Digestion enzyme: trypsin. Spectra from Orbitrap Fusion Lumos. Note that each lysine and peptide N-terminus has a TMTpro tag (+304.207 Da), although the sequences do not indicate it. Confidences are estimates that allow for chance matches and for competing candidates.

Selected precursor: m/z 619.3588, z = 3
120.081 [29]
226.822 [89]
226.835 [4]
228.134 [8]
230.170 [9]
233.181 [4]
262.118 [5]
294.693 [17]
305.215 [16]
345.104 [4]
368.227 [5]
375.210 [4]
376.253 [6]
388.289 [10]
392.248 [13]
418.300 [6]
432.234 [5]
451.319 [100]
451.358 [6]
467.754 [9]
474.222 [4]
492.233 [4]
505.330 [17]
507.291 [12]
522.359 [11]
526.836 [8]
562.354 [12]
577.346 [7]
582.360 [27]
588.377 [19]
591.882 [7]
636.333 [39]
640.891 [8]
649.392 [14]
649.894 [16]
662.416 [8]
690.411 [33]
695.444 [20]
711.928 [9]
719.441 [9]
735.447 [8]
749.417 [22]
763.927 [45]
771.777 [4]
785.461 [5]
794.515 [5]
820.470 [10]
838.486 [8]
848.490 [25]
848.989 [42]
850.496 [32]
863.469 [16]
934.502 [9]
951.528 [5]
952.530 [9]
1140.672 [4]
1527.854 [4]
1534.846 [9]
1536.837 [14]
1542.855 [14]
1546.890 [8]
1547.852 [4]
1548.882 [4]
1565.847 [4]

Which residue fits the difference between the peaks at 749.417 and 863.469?
The residue mass of asparagine (N) is 114.043, which matches the gap of 114.052.

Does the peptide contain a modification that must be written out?
No modifications to list.

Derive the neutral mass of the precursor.
That works out to 1855.055 Da: (m/z − 1.00728) × 3.

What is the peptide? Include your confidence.
AMEINAQVIMK (very high)

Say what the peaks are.
305.215: cleaved tag
376.253: b1
451.319: y1
507.291: b2
582.360: y2
636.333: b3
695.444: y3
749.417: b4
794.515: y4
863.469: b5
934.502: b6

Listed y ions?
y1, y2, y3 and y4.